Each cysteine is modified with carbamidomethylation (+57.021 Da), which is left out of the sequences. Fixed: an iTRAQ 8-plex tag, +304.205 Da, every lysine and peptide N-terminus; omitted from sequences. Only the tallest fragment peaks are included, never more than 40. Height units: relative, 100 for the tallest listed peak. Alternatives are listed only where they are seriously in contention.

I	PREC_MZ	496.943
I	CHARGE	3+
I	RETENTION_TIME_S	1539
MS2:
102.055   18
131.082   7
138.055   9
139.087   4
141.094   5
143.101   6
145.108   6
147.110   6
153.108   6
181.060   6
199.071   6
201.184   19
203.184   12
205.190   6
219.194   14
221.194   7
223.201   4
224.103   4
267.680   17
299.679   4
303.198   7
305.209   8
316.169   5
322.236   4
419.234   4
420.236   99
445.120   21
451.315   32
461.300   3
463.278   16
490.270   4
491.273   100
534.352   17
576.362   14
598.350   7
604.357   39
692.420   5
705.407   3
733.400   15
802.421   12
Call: DALESAM(ox)K 99%
Calculated monoisotopic mass: 1487.8115 Da
Share of listed intensity explained: 70%
Bond coverage: 6 of 7
Annotation: 451.315 y1, 598.350 y2, 299.679 y2^2, 420.236 b1, 491.273 b2, 604.357 b3, 733.400 b4, 534.352 y2-CH4SO, 267.680 y2-CH4SO^2, 692.420 y4-CH4SO, 802.421 b5-H2O, 463.278 a2, 576.362 a3, 705.407 a4, 102.055 Imm-E, 305.209 tag ion

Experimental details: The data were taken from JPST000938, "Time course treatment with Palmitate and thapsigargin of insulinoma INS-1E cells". The sample was obtained from Rattus rattus. Conditions of this sample: material: INS-1E insulinoma cells; strain: INS-1E. Peptides were produced with trypsin as the protease. These are HCD spectra acquired on LTQ Orbitrap Velos.